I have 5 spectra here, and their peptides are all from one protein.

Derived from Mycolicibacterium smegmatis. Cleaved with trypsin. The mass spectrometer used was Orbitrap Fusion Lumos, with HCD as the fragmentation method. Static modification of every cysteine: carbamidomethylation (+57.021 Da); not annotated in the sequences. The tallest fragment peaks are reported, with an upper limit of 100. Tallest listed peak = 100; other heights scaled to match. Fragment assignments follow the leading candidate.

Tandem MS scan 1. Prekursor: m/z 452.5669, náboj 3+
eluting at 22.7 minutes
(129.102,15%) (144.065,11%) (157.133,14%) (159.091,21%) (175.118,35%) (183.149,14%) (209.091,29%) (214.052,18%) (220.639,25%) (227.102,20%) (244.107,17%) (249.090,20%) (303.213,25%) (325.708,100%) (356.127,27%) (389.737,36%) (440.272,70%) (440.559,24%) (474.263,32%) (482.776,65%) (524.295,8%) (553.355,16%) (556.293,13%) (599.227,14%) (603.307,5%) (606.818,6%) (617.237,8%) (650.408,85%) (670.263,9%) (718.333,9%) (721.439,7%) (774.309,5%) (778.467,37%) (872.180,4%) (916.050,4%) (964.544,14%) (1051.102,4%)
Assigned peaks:
325.708 → y5²⁺
650.408 → y5
440.272 → y3
482.776 → y8²⁺
778.467 → y7
389.737 → y7²⁺
175.118 → y1
474.263 → y8-NH3²⁺
303.213 → y2
220.639 → y3²⁺
159.091 → imm(W)
227.102 → b2-H2O
249.090 → int TM(ox)
244.107 → int WG
553.355 → y4
964.544 → y8
556.293 → y9²⁺
144.065 → b1
524.295 → y9-CH4SO²⁺
617.237 → b5-H2O
721.439 → y6
606.818 → y10²⁺
Sequence: (ac)-TTM(ox)WGAPIHKR [99%]

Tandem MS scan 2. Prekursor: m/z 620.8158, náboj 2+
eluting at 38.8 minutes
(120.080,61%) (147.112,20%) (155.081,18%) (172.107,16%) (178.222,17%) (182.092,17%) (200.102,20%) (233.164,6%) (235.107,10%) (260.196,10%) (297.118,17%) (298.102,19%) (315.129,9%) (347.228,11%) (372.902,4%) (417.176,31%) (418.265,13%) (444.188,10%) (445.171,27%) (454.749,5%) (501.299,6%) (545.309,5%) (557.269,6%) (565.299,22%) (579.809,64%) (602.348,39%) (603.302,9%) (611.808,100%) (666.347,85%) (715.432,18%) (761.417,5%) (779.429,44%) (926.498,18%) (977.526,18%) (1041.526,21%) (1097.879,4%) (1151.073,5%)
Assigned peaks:
611.808 → precursor-H2O²⁺
666.347 → y6
120.080 → imm(F)
779.429 → y7
602.348 → y6-CH4SO
445.171 → b4-NH3
565.299 → y5
1041.526 → y9
147.112 → y1
200.102 → b2
298.102 → b3-NH3
977.526 → y9-CH4SO
926.498 → y8
715.432 → y7-CH4SO
182.092 → b2-H2O
297.118 → b3-H2O
172.107 → a2
418.265 → y4
347.228 → y3
260.196 → y2
444.188 → b4-H2O
315.129 → b3
557.269 → b5-H2O
501.299 → y5-CH4SO
454.749 → y8-H2O²⁺
761.417 → y7-H2O
Sequence: QADFLTM(ox)ASLK [99%]

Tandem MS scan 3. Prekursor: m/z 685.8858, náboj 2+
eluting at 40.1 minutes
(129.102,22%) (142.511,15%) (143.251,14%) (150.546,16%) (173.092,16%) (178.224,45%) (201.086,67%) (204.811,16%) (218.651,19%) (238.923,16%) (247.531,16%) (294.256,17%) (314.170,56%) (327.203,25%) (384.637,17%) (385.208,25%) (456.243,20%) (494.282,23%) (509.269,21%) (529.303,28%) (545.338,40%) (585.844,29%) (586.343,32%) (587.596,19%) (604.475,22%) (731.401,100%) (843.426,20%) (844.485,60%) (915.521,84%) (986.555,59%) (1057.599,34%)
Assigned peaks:
731.401 → y6
915.521 → y8
201.086 → b2
844.485 → y7
986.555 → y9
314.170 → b3
545.338 → y4
1057.599 → y10
586.343 → y11²⁺ iso1
585.844 → y11²⁺
529.303 → y10²⁺
385.208 → b4
327.203 → int LAAA
129.102 → y1-H2O
509.269 → b6-H2O
456.243 → b5
173.092 → a2
Sequence: AELAAALADIERK [99%]

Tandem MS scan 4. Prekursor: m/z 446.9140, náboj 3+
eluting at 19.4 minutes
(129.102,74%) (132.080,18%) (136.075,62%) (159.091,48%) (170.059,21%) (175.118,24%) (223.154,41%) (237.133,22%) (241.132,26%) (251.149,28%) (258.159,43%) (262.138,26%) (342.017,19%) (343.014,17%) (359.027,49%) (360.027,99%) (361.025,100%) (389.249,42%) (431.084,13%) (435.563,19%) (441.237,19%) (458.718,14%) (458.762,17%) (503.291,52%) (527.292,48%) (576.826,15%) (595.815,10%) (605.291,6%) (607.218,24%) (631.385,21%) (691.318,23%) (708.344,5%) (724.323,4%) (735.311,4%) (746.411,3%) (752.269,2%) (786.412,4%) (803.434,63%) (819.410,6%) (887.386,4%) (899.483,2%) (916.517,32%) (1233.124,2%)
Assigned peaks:
803.434 → y7
503.291 → y4
159.091 → imm(W)
527.292 → y9²⁺
258.159 → a2
389.249 → y3
916.517 → y8
175.118 → y1
631.385 → y5
441.237 → precursor-NH3³⁺
458.762 → y8²⁺
576.826 → y10²⁺
819.410 → b7-NH3
708.344 → b6
786.412 → y7-NH3
746.411 → y6
899.483 → y8-NH3
Sequence: WVHIGDKNTIR [99%]

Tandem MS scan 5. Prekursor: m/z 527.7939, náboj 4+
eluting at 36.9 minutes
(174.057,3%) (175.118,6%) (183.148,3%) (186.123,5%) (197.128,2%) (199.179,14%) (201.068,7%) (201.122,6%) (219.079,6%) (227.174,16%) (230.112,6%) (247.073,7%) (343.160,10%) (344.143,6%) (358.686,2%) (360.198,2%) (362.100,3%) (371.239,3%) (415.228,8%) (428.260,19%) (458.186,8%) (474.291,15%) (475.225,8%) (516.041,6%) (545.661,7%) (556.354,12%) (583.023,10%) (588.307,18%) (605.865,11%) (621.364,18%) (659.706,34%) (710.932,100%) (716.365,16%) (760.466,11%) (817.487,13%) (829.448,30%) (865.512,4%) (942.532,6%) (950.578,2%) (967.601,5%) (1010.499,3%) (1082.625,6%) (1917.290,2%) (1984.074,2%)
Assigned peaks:
710.932 → y13²⁺
659.706 → y18³⁺
428.260 → y4
621.364 → y17³⁺
227.174 → int II
474.291 → y13³⁺
199.179 → int II-CO
817.487 → y15²⁺
556.354 → y5
760.466 → y14²⁺
605.865 → y11²⁺
343.160 → int DIN
583.023 → y16³⁺
458.186 → int DDIN
247.073 → b2
344.143 → int DDI
1082.625 → y10
219.079 → a2
175.118 → y1
186.123 → y3²⁺
967.601 → y9
865.512 → y16-NH3²⁺
362.100 → b3
371.239 → y3
950.578 → y9-NH3
197.128 → int VP
Sequence: MDDINVPIKDQGIIKGPVR [99%]

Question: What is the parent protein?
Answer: Hexapeptide transferase family protein (MSMEI_1024, I7FB24).

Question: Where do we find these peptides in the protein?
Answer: TTMWGAPIHKR (2-12), QADFLTMASLK (23-33), WVHIGDKNTIR (90-100), MDDINVPIKDQGIIKGPVR (147-165), AELAAALADIERK (229-241).

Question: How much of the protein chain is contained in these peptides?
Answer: Coverage: 65 of 247 residues, 26%.